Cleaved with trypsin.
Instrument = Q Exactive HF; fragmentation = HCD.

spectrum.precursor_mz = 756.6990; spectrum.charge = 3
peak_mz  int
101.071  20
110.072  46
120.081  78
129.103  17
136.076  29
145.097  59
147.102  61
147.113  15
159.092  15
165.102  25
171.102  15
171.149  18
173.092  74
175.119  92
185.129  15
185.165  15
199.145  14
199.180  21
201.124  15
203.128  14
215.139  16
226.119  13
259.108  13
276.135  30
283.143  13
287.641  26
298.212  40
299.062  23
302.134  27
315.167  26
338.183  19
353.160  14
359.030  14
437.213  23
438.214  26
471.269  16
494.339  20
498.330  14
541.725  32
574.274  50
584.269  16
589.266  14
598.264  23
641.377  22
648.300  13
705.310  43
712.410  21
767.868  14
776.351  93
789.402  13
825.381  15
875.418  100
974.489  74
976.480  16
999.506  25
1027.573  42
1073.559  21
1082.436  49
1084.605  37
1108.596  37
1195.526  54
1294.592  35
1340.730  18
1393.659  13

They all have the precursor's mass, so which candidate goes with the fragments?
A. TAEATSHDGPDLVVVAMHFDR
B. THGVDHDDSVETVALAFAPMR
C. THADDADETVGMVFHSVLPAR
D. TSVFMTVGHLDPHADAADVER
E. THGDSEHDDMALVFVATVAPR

Answer: A
Per candidate, the matched b and y ions number 19 for A, 1 for B, 1 for C, 4 for D and 1 for E.

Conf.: high
Peaks accounted for:
y1	175.119
y3	437.213
y4	574.274
y4^2+	287.641
y5	705.310
y5^2+	353.160
y6	776.351
y7	875.418
y7^2+	438.214
y8	974.489
y9	1073.559
b2	173.092
b3	302.134
b11	1082.436
b11^2+	541.725
b12	1195.526
b12^2+	598.264
b13	1294.592
b14	1393.659
b12-H2O^2+	589.266
a2	145.097
internal VV-CO	171.149
internal VV	199.145
internal VVV	298.212
imm H	110.072
imm F	120.081